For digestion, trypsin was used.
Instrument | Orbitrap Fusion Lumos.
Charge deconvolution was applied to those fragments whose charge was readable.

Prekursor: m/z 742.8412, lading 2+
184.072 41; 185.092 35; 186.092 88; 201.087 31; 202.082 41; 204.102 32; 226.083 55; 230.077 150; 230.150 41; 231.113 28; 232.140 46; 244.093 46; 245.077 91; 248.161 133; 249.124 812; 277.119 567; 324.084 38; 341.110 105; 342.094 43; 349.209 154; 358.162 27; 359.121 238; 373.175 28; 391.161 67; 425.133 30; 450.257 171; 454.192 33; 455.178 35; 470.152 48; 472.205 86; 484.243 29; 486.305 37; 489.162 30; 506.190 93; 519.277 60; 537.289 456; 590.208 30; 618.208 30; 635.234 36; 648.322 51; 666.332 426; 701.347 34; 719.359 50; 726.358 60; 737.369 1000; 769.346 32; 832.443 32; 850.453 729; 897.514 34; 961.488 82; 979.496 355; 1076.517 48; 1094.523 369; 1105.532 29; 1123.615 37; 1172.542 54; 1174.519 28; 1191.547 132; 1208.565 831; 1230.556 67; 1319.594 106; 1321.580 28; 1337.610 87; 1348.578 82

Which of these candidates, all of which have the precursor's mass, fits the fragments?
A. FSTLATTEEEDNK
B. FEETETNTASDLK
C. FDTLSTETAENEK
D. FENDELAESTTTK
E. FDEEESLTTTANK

(D)
In terms of matched b and y ions, the counts are 1 for A, 3 for B, 1 for C, 15 for D and 1 for E.

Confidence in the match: 99%
Explained peaks: 201.087 internal-AE; 202.082 internal-ND-CO; 226.083 internal-EN-H2O; 230.077 internal-ND; 230.150 y2-H2O; 244.093 internal-EN; 245.077 internal-DE; 248.161 y2; 249.124 a2; 277.119 b2; 341.110 internal-END-H2O; 349.209 y3; 358.162 internal-DEL; 359.121 internal-END; 391.161 b3; 450.257 y4; 472.205 internal-NDEL; 489.162 b4-NH3; 506.190 b4; 519.277 y5-H2O; 537.289 y5; 618.208 b5-NH3; 635.234 b5; 648.322 y6-H2O; 666.332 y6; 719.359 y7-H2O; 737.369 y7; 832.443 y8-H2O; 850.453 y8; 961.488 y9-H2O; 979.496 y9; 1076.517 y10-H2O; 1094.523 y10; 1191.547 y11-NH3; 1208.565 y11; 1319.594 y12-H2O; 1337.610 y12